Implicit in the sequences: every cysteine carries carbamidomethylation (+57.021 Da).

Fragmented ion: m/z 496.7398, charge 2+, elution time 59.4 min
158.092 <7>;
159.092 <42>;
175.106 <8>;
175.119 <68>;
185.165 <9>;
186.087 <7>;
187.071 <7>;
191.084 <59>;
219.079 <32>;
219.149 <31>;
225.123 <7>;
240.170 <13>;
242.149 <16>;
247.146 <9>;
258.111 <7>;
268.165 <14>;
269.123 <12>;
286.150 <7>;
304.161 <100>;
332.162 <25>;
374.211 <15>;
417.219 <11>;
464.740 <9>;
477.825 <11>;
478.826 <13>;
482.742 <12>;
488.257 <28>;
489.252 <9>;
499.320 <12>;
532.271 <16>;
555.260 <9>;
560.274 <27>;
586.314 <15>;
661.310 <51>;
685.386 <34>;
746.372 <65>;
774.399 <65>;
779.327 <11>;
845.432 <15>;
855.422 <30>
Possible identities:
1. M[+15.9949]AIELDER 99%
Theoretical neutral mass: 991.4644 Da
Share of listed intensity explained: 50%
From protein: Imidazoleglycerol-phosphate dehydratase (hisB, Q9HU41)
Residues: 178-185
Neutral mass: 991.465 Da
Peak identities:
mz,ion
175.119,y1
304.161,y2
532.271,y4
661.310,y5
774.399,y6
845.432,y7
219.079,b2
332.162,b3
158.092,y1-NH3
286.150,y2-H2O
268.165,b3-CH4SO
191.084,a2
464.740,parent-CH4SO++

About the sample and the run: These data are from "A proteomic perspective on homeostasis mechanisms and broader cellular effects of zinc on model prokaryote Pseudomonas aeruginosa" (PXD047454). The sample was prepared from Pseudomonas aeruginosa PAO1. Experimental condition: material: cells; medium: M9 minimal medium; time: 16 h (mid-log phase). Cleavage enzyme: trypsin. Spectra from Q Exactive.